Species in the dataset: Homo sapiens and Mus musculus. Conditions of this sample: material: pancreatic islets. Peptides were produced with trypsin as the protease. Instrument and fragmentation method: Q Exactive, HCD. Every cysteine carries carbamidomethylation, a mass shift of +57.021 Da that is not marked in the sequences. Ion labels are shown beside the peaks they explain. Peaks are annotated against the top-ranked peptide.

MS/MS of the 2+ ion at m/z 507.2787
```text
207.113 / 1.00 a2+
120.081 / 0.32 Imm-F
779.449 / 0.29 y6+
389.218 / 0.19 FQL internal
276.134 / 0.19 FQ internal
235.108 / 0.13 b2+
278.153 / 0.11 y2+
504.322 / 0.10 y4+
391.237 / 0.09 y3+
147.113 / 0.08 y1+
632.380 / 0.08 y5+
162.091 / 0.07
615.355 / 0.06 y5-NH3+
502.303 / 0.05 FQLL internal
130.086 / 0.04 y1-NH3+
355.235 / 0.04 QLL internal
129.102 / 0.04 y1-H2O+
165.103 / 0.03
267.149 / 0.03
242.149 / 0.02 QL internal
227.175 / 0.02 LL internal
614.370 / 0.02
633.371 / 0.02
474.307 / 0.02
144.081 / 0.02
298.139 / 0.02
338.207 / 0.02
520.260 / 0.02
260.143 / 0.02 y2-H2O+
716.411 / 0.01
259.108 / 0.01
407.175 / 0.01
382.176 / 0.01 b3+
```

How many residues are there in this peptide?
Length: 8 residues.

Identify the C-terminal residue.
K = lysine.

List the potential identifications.
SFFQLLMK (almost certain)